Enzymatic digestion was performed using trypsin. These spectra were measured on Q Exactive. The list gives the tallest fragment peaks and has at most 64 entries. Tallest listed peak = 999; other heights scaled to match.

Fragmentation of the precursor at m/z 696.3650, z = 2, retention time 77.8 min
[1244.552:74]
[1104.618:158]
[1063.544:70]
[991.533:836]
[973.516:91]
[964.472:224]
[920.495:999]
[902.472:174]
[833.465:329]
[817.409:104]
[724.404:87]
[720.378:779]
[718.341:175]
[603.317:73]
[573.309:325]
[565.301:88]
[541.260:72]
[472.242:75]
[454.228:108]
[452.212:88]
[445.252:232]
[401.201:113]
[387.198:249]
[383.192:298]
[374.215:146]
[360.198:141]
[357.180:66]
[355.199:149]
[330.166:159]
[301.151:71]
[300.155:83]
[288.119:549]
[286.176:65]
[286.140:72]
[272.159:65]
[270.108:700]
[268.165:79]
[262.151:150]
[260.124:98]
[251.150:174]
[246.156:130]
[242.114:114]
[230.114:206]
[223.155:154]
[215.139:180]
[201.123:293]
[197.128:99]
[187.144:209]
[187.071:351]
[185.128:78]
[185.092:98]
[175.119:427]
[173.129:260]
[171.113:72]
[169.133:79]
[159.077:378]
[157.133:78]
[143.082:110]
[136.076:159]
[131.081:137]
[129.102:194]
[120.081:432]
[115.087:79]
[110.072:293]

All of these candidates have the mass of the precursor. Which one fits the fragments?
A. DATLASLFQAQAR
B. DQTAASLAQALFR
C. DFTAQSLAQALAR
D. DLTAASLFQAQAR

A: DATLASLFQAQAR. How many b and y ions does each candidate match? 14 for A, 1 for B, 2 for C and 12 for D.

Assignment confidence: 99%
Marked peaks: [(120.081, "F immonium"), (157.133, "int. LA-CO"), (159.077, "a2"), (173.129, "int. SL-CO"), (175.119, "y1"), (185.128, "int. LA"), (187.071, "b2"), (187.144, "int. TL-CO"), (197.128, "int. TL-H2O"), (201.123, "int. SL"), (215.139, "int. TL"), (246.156, "y2"), (260.124, "a3"), (268.165, "int. ATL-H2O"), (270.108, "b3-H2O"), (272.159, "int. LAS"), (286.176, "int. ATL"), (288.119, "b3"), (374.215, "y3"), (383.192, "b4-H2O"), (401.201, "b4"), (445.252, "y4"), (454.228, "b5-H2O"), (472.242, "b5"), (541.260, "b6-H2O"), (573.309, "y5"), (720.378, "y6"), (833.465, "y7"), (920.495, "y8"), (973.516, "y9-H2O"), (991.533, "y9"), (1104.618, "y10")]
Probably mixed in: SAAAAGIDALFTEVHEDPDR/3 at m/z 695.67, with b3 230.114, b4 301.151, y3 387.198, y10 1244.552